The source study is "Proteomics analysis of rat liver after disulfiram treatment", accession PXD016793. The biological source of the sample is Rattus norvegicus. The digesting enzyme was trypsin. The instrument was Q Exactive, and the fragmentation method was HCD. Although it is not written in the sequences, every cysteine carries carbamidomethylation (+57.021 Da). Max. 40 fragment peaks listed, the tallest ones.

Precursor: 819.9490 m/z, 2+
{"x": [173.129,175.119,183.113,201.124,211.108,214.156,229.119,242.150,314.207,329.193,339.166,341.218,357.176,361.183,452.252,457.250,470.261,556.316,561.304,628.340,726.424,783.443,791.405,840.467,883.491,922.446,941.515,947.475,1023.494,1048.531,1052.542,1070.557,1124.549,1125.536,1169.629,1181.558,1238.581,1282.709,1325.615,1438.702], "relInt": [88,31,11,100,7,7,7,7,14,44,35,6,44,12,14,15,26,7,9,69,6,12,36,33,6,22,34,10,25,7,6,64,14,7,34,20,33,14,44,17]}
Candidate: EVQLVETGGGLVQPGR
Estimated probability: 90%
Formula: C70H119N21O24 | Error: +6.0 ppm | Matched intensity: 55% | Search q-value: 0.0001 | Precursor neutral mass: 1637.883 Da
Peak labels: 175.119 y1 +R; 329.193 y3 +PG; 457.250 y4 +Q; 556.316 y5 +V; 726.424 y7 +GL; 783.443 y8 +G; 840.467 y9 +G; 941.515 y10 +T; 1070.557 y11 +E; 1169.629 y12 +V; 1282.709 y13 +L; 229.119 b2 +EV; 357.176 b3 +Q; 470.261 b4 +L; 1052.542 y11-H2O; 211.108 b2-H2O; 339.166 b3-H2O; 452.252 b4-H2O; 201.124 a2; 214.156 internal QL-CO; 242.150 internal QL; 341.218 internal VQL